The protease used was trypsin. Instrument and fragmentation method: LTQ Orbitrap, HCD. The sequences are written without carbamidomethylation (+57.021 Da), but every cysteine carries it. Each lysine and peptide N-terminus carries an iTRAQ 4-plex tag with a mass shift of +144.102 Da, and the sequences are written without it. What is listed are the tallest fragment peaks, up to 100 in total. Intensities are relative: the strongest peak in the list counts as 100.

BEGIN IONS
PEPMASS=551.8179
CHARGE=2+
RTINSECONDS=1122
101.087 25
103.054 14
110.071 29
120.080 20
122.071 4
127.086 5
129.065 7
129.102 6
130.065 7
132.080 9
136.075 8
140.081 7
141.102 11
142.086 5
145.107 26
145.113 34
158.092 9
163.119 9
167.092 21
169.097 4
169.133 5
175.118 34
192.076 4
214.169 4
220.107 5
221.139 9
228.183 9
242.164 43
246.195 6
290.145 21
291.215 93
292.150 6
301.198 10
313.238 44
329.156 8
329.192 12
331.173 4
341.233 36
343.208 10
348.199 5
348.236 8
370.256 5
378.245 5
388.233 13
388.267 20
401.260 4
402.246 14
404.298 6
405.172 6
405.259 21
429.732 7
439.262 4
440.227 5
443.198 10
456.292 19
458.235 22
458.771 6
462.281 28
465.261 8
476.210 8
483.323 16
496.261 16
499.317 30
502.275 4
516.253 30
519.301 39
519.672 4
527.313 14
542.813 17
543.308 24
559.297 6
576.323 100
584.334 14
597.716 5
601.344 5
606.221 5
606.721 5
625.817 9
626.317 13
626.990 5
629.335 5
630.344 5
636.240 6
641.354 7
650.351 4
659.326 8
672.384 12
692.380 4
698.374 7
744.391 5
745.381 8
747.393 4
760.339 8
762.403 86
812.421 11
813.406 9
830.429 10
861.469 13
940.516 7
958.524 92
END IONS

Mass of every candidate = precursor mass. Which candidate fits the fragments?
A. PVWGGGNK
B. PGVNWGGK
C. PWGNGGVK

It's A: PVWGGGNK. For the b and y ions, the match counts are 14 for A, 7 for B and 4 for C.

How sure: 99%
Interpreted peaks: 214.169 is a1; 242.164 is b1; 291.215 is y1; 313.238 is a2; 341.233 is b2; 388.233 is y2-NH3; 405.259 is y2; 462.281 is y3; 499.317 is a3; 502.275 is y4-NH3; 519.301 is y4; 527.313 is b3; 542.813 is parent-H2O++; 543.308 is parent-NH3++; 559.297 is y5-NH3; 576.323 is y5; 584.334 is b4; 641.354 is b5; 698.374 is b6; 745.381 is y6-NH3; 762.403 is y6; 812.421 is b7; 861.469 is y7